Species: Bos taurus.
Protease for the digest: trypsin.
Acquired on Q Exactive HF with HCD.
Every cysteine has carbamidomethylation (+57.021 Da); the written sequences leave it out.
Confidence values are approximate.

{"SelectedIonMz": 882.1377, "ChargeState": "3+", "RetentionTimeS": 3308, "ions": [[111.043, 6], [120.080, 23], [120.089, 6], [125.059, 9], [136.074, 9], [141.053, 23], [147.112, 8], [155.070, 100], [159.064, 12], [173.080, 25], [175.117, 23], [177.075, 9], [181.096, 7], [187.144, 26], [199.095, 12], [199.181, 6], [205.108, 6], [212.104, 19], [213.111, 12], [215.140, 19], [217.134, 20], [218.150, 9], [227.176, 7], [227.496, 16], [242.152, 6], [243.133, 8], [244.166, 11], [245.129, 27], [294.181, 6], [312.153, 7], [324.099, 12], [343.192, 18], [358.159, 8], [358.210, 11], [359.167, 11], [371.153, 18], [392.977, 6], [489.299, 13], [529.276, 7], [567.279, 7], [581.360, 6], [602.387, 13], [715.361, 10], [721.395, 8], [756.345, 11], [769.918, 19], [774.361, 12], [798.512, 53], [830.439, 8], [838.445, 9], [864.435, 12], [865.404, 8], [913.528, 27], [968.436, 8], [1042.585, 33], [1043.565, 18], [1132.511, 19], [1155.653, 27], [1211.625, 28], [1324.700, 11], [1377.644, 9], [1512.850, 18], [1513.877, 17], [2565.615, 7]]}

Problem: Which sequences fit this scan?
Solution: TLQWMNPNFPFLLEDPVLSAIAK (99%)

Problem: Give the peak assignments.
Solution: y8 798.512, y10 1042.585, y9 913.528, y11 1155.653, a2 187.144, Imm-F 120.080, b9 1132.511, b2 215.140, b3 343.192, y14 1512.850, y5 489.299, y6 602.387, b6 774.361, int(PNF) 359.167, b6-H2O 756.345, int(PFL) 358.210, int(PFLLED) 715.361, y2 218.150, y1 147.112, b8-NH3 968.436, int(LED) 358.159, b4 529.276, int(DPV) 312.153, int(PVLSAI) 581.360

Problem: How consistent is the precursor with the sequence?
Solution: Using the theoretical m/z of 882.1330, one obtains an error of +5.4 ppm.

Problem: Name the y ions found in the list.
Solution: y1, y2, y5, y6, y8, y9, y10, y11 and y14.

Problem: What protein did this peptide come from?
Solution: NADP-dependent oxidoreductase domain-containing protein (LOC527068, M0QW04), residues 224 to 246.